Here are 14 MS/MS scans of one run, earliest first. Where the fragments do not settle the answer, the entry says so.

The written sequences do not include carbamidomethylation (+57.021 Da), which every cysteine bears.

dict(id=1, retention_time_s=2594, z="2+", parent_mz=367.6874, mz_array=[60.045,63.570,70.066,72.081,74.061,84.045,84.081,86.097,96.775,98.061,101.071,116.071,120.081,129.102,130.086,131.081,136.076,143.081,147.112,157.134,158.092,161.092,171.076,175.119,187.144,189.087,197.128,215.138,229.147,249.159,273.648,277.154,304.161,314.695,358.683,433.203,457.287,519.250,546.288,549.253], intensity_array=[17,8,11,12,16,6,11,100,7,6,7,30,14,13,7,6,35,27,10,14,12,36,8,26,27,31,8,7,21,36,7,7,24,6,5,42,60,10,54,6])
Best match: no reliable match

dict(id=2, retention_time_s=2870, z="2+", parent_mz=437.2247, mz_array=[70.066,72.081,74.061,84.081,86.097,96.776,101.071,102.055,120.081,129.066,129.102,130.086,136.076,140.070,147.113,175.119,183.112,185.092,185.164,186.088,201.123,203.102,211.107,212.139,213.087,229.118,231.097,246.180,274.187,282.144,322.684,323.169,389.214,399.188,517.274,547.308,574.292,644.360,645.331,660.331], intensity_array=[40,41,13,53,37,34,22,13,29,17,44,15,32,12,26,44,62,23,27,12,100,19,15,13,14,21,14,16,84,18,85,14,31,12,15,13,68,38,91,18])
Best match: EVAGQDVR 98%
Elemental formula: C35H60N12O14
Monoisotopic mass: 872.4352 Da
Bonds covered: 6 of 7
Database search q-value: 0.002
Residues the ladder does not order: E1-V2
Explained peaks:
ion	m/z
y(1) +R	175.119
y(2) +V	274.187
y(3) +D	389.214
y(4) +Q	517.274
y(5) +G	574.292
y(6) +A	645.331
y(6)++	323.169
b(2) +EV	229.118
b(2)-H2O	211.107
b(3)-H2O	282.144
a(1)	102.055
a(2)	201.123
internal-AG	129.066
internal-GQ	186.088
imm. V	72.081
imm. Q	101.071

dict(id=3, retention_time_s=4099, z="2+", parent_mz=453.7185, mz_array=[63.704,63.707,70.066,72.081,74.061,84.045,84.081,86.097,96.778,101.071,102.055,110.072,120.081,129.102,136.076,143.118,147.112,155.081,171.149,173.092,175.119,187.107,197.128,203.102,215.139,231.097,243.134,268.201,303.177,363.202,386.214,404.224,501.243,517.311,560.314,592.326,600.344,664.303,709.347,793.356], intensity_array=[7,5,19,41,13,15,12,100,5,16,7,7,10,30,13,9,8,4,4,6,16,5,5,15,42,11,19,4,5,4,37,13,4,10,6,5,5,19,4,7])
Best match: IEYDPNR 85%; alternatively LEYDPNR 5%
Elemental formula: C39H59N11O14
Monoisotopic mass: 905.4243 Da
Bonds covered: 4 of 6
Residues the ladder does not order: I1-E2, P5-N6
Explained peaks under the best match:
ion	m/z
y(1) +R	175.119
y(3) +PN	386.214
y(4) +D	501.243
y(5) +Y	664.303
b(2) +IE	243.134
a(2)	215.139
imm. P	70.066
imm. E-H2O	84.045
imm. L/I	86.097
imm. E	102.055
imm. Y	136.076

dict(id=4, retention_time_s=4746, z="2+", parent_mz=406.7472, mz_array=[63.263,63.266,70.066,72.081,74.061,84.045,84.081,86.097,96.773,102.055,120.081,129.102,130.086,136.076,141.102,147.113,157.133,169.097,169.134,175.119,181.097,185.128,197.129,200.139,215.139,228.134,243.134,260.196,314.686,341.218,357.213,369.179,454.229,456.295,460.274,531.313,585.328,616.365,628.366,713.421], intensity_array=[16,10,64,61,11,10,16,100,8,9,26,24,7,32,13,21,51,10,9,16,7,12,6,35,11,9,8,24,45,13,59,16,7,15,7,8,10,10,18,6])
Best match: AIPAAEIK 85%; alternatively other 15%
Elemental formula: C37H65N9O11
Monoisotopic mass: 811.4804 Da
Bonds covered: 5 of 7
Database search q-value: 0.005
Residues the ladder does not order: A1-I2, A5-E6
Explained peaks:
ion	m/z
y(1) +K	147.113
y(2) +I	260.196
y(4) +AE	460.274
y(5) +A	531.313
y(6) +P	628.366
y(6)++	314.686
b(2) +AI	185.128
y(1)-H2O	129.102
y(1)-NH3	130.086
a(2)	157.133
internal-PA-CO	141.102
internal-PA	169.097
internal-EI-CO	215.139
internal-EI	243.134
internal-PAAE	369.179
imm. P	70.066
imm. E-H2O	84.045
imm. K-NH3	84.081
imm. L/I	86.097
imm. E	102.055

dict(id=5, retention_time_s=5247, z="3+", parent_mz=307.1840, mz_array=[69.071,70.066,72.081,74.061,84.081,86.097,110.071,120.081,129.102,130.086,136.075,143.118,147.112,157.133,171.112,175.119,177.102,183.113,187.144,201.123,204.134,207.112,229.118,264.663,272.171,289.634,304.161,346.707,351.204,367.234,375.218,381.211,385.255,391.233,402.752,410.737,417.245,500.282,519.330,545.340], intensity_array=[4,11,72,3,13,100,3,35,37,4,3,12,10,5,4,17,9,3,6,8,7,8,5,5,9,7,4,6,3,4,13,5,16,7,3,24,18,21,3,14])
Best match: none found

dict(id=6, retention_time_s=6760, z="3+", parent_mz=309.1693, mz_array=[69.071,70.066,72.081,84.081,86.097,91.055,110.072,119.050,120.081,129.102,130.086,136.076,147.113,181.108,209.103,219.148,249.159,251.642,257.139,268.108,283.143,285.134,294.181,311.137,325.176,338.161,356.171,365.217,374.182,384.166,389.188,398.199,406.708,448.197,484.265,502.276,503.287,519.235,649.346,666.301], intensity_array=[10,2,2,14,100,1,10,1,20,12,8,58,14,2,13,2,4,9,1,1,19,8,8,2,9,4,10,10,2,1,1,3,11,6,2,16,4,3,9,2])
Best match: no peptide assigned

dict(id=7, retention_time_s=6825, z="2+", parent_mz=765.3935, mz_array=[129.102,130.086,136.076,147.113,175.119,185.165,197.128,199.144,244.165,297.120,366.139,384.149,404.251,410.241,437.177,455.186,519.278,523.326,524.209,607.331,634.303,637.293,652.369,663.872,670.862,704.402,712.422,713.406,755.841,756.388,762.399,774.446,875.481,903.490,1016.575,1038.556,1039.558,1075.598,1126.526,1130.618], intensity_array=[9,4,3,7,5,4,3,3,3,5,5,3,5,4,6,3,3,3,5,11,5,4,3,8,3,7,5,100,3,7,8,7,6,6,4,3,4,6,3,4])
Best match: [-17.0265]-QGQSASLIKDDGSIK 99%
Elemental formula: C64H108N18O25
Monoisotopic mass: 1528.7733 Da
Bonds covered: 9 of 14
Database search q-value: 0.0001
Residues the ladder does not order: Q1-Q3, S6-L7, G12-I14
Explained peaks:
ion	m/z
y(1) +K	147.113
y(4) +GSI	404.251
y(5) +D	519.278
y(6) +D	634.303
y(7) +K	762.399
y(8) +I	875.481
y(10) +SL	1075.598
b(3) +[-17.0265]-QGQ	297.120
b(4) +S	384.149
b(5) +A	455.186
b(11)	1126.526
y(1)-H2O	129.102
y(1)-NH3	130.086
b(4)-H2O	366.139
b(5)-H2O	437.177
b(6)-H2O	524.209
b(7)-H2O	637.293
prec-H2O++	756.388

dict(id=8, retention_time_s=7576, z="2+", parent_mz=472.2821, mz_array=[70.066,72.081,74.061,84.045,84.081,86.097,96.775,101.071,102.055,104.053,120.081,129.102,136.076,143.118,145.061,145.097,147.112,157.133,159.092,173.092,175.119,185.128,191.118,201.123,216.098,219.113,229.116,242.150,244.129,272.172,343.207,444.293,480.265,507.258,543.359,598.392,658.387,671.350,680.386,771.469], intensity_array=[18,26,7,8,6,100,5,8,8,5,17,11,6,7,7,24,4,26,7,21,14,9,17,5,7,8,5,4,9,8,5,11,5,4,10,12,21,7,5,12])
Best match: TALELQLR 15%; alternatively TLAELQLR 15%; alternatively TALRNGRR 10%; alternatively other 60%
Explained peaks under the best match:
ion	m/z
y(1) +R	175.119
y(5)	658.387
y(6) +L	771.469
b(2) +TA	173.092
a(1)	74.061
a(2)	145.097
internal-AL-CO	157.133
internal-AL	185.128
internal-LQ	242.150
imm. E-H2O	84.045
imm. L/I	86.097
imm. Q	101.071
imm. E	102.055

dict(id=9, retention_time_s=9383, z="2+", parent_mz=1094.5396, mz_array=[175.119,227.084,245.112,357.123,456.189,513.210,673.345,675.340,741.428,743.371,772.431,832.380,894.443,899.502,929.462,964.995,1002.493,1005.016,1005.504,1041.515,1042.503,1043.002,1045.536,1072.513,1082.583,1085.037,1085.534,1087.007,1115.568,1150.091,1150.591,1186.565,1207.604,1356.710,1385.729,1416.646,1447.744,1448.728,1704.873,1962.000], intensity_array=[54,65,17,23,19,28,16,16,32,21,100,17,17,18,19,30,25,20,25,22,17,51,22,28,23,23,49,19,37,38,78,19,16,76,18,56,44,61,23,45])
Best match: none found

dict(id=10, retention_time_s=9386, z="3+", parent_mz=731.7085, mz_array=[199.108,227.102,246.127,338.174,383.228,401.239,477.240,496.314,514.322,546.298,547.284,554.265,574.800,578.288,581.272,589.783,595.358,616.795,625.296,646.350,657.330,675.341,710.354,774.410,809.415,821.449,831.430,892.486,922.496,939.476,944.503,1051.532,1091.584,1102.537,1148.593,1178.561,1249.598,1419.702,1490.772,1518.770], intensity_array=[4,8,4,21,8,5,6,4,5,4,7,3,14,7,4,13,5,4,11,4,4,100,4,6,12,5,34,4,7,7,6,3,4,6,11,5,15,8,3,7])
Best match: CLNGLRETYAALGVPTGSASR 90%
Elemental formula: C92H153N29O31S
Monoisotopic mass: 2192.1008 Da
Bonds covered: 8 of 20
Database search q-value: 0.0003
Residues the ladder does not order: C1-Y9, G17-R21
Explained peaks:
ion	m/z
y(5)	477.240
y(6) +T	578.288
y(7) +P	675.341
y(7)++	338.174
y(8) +V	774.410
y(9) +G	831.430
b(9)++	554.265
b(10) +A	1178.561
b(10)++	589.783
b(11) +A	1249.598
b(11)++	625.296
b(13) +LG	1419.702
b(13)++	710.354
b(14) +V	1518.770
y(7)-H2O	657.330
y(16)-H2O++	809.415
b(10)-NH3++	581.272
a(2)	246.127
a(14)	1490.772
internal-PT	199.108
Probably mixed in: SDLPEIYVGDTVR (2+, m/z 732.37): y(5) 547.284, y(6) 646.350, y(8) 922.496, y(10) 1148.593

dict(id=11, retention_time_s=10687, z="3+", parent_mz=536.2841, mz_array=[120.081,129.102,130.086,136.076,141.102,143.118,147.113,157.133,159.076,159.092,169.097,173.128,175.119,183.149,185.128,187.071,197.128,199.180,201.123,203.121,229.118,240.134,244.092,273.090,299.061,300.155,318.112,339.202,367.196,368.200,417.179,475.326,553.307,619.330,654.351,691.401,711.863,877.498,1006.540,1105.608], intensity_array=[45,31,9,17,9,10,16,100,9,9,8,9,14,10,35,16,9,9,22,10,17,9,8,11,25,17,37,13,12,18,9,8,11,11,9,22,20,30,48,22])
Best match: ALDAMVDTVTDSLKK 99%
Elemental formula: C68H119N17O25S
Monoisotopic mass: 1605.8284 Da
Bonds covered: 7 of 14
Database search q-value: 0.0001
Residues the ladder does not order: A1-L2, A4-M5, D7-V9, T10-D11, S12-K14
Explained peaks:
ion	m/z
y(1) +K	147.113
y(4) +SLK	475.326
y(6) +TD	691.401
y(9) +DTV	1006.540
y(10) +V	1105.608
y(10)++	553.307
y(12)++ +AM	654.351
y(13)++ +D	711.863
b(2) +AL	185.128
b(3) +D	300.155
y(1)-H2O	129.102
y(1)-NH3	130.086
a(2)	157.133
internal-DA-CO	159.076
internal-TV-CO	173.128
internal-DA	187.071
internal-TV	201.123
internal-LD	229.118
internal-DAM	318.112
internal-DAMV	417.179

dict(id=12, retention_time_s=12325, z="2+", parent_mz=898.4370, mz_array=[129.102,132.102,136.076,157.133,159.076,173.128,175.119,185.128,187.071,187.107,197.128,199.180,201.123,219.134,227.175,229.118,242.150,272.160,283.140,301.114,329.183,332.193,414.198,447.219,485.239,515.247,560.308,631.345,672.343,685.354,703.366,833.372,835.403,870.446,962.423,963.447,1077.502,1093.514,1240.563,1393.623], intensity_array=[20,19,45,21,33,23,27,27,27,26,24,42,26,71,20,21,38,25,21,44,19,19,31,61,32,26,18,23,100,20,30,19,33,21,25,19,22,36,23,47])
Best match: no confident match

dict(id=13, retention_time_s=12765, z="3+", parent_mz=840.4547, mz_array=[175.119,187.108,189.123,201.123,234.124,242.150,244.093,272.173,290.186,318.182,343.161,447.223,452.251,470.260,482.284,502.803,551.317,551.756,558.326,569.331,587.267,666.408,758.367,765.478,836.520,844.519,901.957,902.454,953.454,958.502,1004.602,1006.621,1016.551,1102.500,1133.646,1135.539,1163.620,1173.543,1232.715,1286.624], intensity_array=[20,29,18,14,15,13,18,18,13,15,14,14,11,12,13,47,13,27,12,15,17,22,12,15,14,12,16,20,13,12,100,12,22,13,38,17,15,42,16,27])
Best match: unassigned

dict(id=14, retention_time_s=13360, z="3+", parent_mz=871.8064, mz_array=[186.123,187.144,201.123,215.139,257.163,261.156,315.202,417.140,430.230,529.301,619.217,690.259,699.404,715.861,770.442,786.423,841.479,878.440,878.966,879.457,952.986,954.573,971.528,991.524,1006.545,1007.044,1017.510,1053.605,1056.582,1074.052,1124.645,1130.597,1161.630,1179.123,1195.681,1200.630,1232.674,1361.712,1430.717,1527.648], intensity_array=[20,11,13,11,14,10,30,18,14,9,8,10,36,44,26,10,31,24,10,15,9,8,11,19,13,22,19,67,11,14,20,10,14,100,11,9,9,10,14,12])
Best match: AGKPLLEAVTLIDRFEGDQLGENK 90%
Elemental formula: C115H189N31O38
Monoisotopic mass: 2612.3810 Da
Bonds covered: 6 of 23
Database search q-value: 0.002
Residues the ladder does not order: A1-K3, A8-E22, N23-K24
Explained peaks:
ion	m/z
y(2) +NK	261.156
y(17)++	952.986
y(18)++ +E	1017.510
y(19)++ +L	1074.052
y(20)++ +L	1130.597
y(21)++ +P	1179.123
b(3) +AGK	257.163
Probably mixed in: AISEGYNAATGDYVDMLAAGIVDPAK (3+, m/z 871.43): y(3) 315.202, y(4) 430.230, y(5) 529.301, y(7) 699.404, y(8) 770.442, y(9) 841.479, y(12) 1200.630

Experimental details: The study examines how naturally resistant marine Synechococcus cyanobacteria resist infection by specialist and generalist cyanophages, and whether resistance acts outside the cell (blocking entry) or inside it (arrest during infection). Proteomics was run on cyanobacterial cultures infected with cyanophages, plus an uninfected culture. Experimental condition: organism: Synechococcus; treatment: cyanophage infection. enzyme=trypsin. The peptide ions were fragmented by HCD; the mass spectrometer was Q Exactive.